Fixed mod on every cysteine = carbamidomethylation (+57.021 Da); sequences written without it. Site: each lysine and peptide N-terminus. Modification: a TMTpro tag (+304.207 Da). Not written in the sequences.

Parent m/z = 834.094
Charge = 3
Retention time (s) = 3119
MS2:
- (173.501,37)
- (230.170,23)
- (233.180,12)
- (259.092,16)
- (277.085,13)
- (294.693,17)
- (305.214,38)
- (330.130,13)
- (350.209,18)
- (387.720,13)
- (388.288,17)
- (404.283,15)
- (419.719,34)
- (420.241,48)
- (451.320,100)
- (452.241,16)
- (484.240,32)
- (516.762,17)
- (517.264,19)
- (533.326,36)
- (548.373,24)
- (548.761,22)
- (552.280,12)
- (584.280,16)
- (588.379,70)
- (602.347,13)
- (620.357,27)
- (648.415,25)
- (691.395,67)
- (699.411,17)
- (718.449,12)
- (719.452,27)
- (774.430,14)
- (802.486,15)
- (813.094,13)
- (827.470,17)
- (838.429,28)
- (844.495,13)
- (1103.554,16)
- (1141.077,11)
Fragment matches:
- 451.320: y1
- 588.379: y2
- 294.693: y2++
- 844.495: y4
- 420.241: b1
- 533.326: b2
- 620.357: b3
- 691.395: b4
- 838.429: b5
- 699.411: y3-NH3
- 350.209: y3-NH3++
- 827.470: y4-NH3
- 602.347: b3-H2O
- 774.430: b5-CH4SO
- 1103.554: b8-CH4SO
- 259.092: internal EE
- 277.085: internal M[+15.9949]E
- 330.130: internal EEA
- 305.214: cleaved tag
Hits: {"DISAM[+15.9949]EEAMSASLQQHK": 0.99}
Modifications: oxidation on M5
Theoretical neutral mass: 2499.2595 Da
Share of listed intensity explained: 59%
Cleavages seen: 8 of 16
From protein: Exocyst complex component 4 (Exoc4, Q62824)
Protein positions: 821-837
Organism: Rattus norvegicus
Measured neutral mass: 2499.260 Da

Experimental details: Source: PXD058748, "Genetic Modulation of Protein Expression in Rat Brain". Origin (species): Rattus norvegicus. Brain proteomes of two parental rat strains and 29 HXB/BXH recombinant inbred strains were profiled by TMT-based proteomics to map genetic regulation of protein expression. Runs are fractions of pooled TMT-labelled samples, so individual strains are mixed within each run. Sample conditions: material: whole brain. Protein cleavage by trypsin. Instrument = Orbitrap Fusion; fragmentation = HCD.